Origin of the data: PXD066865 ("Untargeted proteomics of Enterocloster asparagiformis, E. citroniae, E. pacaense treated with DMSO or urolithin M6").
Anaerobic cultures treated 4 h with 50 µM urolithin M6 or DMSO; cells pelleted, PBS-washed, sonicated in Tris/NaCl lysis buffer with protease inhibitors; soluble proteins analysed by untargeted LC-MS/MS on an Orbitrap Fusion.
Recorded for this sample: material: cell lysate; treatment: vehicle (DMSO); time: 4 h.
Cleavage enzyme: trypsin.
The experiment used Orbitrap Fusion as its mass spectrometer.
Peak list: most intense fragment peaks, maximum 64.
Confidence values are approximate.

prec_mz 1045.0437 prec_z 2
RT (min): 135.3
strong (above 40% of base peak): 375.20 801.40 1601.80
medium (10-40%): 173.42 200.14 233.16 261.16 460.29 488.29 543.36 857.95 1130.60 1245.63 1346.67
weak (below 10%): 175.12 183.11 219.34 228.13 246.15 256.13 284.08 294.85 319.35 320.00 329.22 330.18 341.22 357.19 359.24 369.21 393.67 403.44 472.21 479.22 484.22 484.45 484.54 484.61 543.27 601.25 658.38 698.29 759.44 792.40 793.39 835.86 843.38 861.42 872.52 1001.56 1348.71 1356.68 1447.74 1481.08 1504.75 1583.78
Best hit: FINLPGTTDQ[Deamidated]ELTDALIAR
Confidence in the match: 99%
Next best: n/a
Formula: C92H149N23O32
Calculated monoisotopic mass: 2088.0739 Da
Share of listed intensity explained: 89%
Backbone bonds with an ion: 16 of 18
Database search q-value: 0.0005
Protein: Alcohol dehydrogenase class IV (ABID13_000477, A0A3E2VK13)
Peak assignments: {"y1": 175.12, "internal IN-CO": 200.14, "internal IN": 228.13, "a2": 233.16, "y2": 246.15, "internal PGT": 256.13, "b2": 261.16, "internal INL": 341.22, "b3-H2O": 357.19, "y3": 359.24, "internal LPGT": 369.21, "b3": 375.20, "a4": 460.29, "internal PGTTD": 472.21, "b4": 488.29, "y5": 543.36, "internal PGTTDQ[Deamidated]": 601.25, "y6": 658.38, "y7": 759.44, "y15-H2O²⁺": 792.40, "y15²⁺": 801.40, "y16²⁺": 857.95, "y8": 872.52, "y9": 1001.56, "y10": 1130.60, "y11": 1245.63, "y12": 1346.67, "y13": 1447.74, "y14": 1504.75, "y15-H2O": 1583.78, "y15": 1601.80}